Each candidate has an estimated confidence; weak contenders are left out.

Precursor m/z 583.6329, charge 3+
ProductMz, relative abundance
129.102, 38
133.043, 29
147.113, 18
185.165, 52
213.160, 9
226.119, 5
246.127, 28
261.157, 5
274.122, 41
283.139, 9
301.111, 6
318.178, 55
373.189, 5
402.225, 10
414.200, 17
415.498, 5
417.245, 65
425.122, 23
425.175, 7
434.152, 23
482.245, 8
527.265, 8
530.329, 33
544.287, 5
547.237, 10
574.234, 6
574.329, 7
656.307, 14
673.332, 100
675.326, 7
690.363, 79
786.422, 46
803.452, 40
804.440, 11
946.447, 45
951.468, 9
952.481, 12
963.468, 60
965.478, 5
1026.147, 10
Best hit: KMLGNEIC(cam)LC(cam)IVGNK [99%]
Chemical formula: C73H129N21O22S3
Monoisotopic mass: 1747.8783 Da
Precursor error: -0.8 ppm
Explained intensity: 87%
Bond coverage: 10 of 14
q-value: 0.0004
Order taken from the database: K1-N5
What each peak is: y1 = 147.113, y2 = 261.157, y3 = 318.178, y4 = 417.245, y5 = 530.329, y6 = 690.363, y7 = 803.452, y7^2 = 402.225, y8 = 963.468, y8^2 = 482.245, b5 = 544.287, b6 = 673.332, b7 = 786.422, b8 = 946.447, y1-18 = 129.102, b5-17 = 527.265, b6-17 = 656.307, IV-28 internal = 185.165, IV internal = 213.160, IC(cam)-28 internal = 246.127, IC(cam) internal = 274.122, C(cam)IV internal = 373.189, LGNE internal = 414.200, C(cam)LC(cam) internal = 434.152, IC(cam)LC(cam) internal = 547.237, C(cam) immonium = 133.043

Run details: Organisms in this study: Homo sapiens and Mus musculus. Cells labelled with YnF/YnGG; lysates clicked to AzRB capture reagent, NeutrAvidin enrichment, on-bead reduction, alkylation and trypsin digestion, stage-tip cleanup; whole proteome by chloroform-methanol precipitation and in-solution digestion; LC-MS/MS on Q Exactive. The protein sample was treated with trypsin for digestion. Instrument of acquisition: Q Exactive.